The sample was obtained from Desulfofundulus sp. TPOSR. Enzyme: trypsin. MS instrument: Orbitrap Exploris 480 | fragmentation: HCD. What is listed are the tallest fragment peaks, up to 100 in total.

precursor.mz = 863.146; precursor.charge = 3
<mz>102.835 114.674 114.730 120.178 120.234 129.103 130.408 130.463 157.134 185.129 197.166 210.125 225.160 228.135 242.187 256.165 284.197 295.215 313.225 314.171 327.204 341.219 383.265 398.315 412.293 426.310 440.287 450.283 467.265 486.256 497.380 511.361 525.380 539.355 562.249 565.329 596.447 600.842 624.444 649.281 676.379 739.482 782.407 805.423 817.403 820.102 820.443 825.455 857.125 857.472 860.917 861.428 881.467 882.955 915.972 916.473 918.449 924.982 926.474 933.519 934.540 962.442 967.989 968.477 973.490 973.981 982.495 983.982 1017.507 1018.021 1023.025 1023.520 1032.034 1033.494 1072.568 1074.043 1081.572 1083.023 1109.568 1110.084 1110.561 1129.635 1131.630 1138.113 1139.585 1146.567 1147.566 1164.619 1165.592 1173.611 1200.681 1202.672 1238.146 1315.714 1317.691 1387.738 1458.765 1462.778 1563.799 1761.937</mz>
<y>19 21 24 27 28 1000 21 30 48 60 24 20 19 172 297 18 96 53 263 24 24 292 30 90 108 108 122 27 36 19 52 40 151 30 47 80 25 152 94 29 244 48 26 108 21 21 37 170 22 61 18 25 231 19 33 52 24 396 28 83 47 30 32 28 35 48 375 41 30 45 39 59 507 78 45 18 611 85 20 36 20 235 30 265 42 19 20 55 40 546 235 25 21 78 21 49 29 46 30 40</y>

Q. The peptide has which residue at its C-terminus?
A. Lysine (K)

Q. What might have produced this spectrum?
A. IKAIVVDSPTTFDAPVKEPERFK
Estimated probability: 0.99
Runners-up: none close

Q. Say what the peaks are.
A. y3 = 450.283 | y5 = 676.379 | y6 = 805.423 | y7 = 933.519 | y7(2+) = 467.265 | y9 = 1129.635 | y9(2+) = 565.329 | y10 = 1200.681 | y10(2+) = 600.842 | y11 = 1315.714 | y12 = 1462.778 | y13 = 1563.799 | y13(2+) = 782.407 | y15 = 1761.937 | y15(2+) = 881.467 | y16(2+) = 924.982 | y17(2+) = 982.495 | y18(2+) = 1032.034 | y19(2+) = 1081.572 | y20(2+) = 1138.113 | y21(2+) = 1173.611 | y22(3+) = 825.455 | b2 = 242.187 | b3 = 313.225 | b4 = 426.310 | b5 = 525.380 | b6 = 624.444 | b7 = 739.482 | b13 = 1387.738 | b14 = 1458.765 | y1-H2O = 129.103 | y7-NH3 = 916.473 | y16-H2O(2+) = 915.972 | y17-H2O(2+) = 973.490 | y17-NH3(2+) = 973.981 | y18-H2O(2+) = 1023.025 | y18-NH3(2+) = 1023.520 | y19-H2O(2+) = 1072.568 | y21-H2O(2+) = 1164.619 | b2-NH3 = 225.160 | b3-H2O = 295.215 | a4 = 398.315 | a5 = 497.380 | p-H2O(3+) = 857.125 | p-NH3(3+) = 857.472 | internal AI-CO = 157.134 | internal AI = 185.129 | internal AIV = 284.197 | internal VVD = 314.171 | internal AIVV = 383.265 | internal KAIV = 412.293 | internal PTTFD = 562.249